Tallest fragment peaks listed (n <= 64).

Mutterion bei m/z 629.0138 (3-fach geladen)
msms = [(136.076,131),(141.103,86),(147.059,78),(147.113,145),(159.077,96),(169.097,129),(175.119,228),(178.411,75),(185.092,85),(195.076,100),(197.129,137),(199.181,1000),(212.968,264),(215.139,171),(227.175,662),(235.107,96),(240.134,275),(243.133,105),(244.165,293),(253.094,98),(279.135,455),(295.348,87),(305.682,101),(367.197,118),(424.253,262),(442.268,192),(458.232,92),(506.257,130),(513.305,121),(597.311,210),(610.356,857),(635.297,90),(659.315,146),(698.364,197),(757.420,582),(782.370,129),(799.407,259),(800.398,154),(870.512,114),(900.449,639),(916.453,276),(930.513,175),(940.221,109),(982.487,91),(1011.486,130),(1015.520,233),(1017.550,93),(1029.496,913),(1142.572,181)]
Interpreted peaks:
- y1, 147.113
- b2, 159.077
- b3-H2O, 240.134
- y2, 244.165
- y6++, 305.682
- int(PAPT), 367.197
- y4-H2O, 424.253
- y4, 442.268
- y5, 513.305
- y6, 610.356
- y7, 757.420
- y8, 870.512
- b9, 916.453
- b10, 1015.520
Putative peptide: GTVVMKDGQVIFPAPTPK, 0.99
PTMs: none | Formula: C86H141N21O24S | Calculated mass: 1884.0179 Da | Precursor mass error: +0.9 ppm | Intensity explained: 32% | Bond coverage: 9 of 17 | Species: Bos taurus | Residues the ladder does not order: G1-T2, V3-Q9, P15-T16
Looks chimeric with: ILETTTFFQR/2 at m/z 628.34, with y1 175.119, b2 227.175, y4 597.311, y5 698.364, y6 799.407, y8 1029.496

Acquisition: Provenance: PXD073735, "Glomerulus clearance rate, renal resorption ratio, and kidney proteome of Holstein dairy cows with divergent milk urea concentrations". Sampled organism(s): Bos taurus. Experimental condition: strain: German Holstein; material: kidney cortex and medulla; medium: total mixed ration, 15% crude protein. The protease here was trypsin. Source instrument: Q Exactive HF.